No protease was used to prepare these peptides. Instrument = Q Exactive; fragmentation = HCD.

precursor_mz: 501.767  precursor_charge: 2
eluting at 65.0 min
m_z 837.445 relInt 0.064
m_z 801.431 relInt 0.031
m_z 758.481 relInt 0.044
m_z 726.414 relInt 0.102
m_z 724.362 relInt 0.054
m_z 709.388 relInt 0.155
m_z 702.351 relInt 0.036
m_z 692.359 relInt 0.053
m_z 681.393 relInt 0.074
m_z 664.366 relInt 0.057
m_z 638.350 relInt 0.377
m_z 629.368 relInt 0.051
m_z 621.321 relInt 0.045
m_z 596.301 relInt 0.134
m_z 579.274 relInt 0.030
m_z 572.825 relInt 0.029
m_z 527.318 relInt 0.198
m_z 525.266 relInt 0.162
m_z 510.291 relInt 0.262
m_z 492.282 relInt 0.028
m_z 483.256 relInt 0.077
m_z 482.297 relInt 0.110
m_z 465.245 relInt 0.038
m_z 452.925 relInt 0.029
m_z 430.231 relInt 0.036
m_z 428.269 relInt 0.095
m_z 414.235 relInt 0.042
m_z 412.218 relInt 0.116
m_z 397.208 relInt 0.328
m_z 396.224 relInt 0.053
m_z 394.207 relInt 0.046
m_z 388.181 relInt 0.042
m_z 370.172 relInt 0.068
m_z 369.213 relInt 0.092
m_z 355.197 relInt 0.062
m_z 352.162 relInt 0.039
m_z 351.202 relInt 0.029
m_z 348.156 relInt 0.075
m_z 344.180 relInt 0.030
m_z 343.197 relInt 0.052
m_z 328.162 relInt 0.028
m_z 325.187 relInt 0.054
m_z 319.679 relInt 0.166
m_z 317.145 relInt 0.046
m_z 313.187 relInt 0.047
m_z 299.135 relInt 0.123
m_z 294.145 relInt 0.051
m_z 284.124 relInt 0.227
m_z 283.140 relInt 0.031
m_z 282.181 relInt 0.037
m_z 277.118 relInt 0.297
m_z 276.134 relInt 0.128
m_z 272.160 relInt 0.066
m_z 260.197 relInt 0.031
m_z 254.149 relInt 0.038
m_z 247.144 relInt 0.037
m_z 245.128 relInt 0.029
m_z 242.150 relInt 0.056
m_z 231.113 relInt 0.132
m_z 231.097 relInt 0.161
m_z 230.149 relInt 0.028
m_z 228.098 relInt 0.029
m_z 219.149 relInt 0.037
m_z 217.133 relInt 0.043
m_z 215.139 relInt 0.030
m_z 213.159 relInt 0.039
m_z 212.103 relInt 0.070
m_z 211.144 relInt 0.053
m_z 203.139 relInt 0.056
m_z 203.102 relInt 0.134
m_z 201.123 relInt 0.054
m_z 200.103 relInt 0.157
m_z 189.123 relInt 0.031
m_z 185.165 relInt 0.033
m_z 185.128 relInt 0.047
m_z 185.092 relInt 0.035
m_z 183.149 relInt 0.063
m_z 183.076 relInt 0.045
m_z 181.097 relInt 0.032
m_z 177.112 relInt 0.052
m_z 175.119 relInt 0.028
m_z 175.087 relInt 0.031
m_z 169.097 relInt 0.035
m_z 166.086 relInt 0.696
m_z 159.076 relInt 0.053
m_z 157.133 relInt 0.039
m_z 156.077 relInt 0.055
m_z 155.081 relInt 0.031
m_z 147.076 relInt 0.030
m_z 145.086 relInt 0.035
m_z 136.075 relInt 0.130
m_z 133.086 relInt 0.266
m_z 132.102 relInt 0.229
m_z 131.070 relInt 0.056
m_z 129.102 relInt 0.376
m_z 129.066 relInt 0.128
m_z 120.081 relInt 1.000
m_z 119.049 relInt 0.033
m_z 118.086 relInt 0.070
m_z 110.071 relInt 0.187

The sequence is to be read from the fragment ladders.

The precursor m/z of 501.767 at charge 2+ translates to a neutral mass of 1001.519 Da.

From a start of one proton (1.007), the b ions read from the N-terminal end:
b2 211.144: +210.137 = a gap consistent with L/I + P
b3 282.181: +71.037 = A
b4 397.208: +115.027 = D
b5 510.291: +113.083 = L/I
b6 638.350: +128.059 = Q
b7 709.388: +71.038 = A
b8 837.445: +128.057 = Q
Mass difference, last b ion to MH+ minus H2O: 147.07 = F

These singly charged ions give only part of the sequence: [gap 210.137]ADLQAQF. L is written for L/I.

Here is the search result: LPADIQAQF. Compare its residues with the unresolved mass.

- LP: calculated 210.137, observed 210.137
Peptide mass: 1001.518 Da (calculated).

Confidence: high
Peak identities:
imm. F: 120.081
y1: 166.086
b6: 638.350
b4: 397.208
y2-NH3: 277.118
b5: 510.291
internal PAD: 284.124
internal PADIQ: 525.266
b7: 709.388
internal PADIQA: 596.301
y2-H2O: 276.134
a5: 482.297
a4: 369.213
y3-NH3: 348.156
a7: 681.393
b8: 837.445
a2: 183.149
b7-NH3: 692.359
b2: 211.144
y2: 294.145
internal IQA: 313.187
b6-NH3: 621.321
b3: 282.181
internal QAQ: 328.162
b5-H2O: 492.282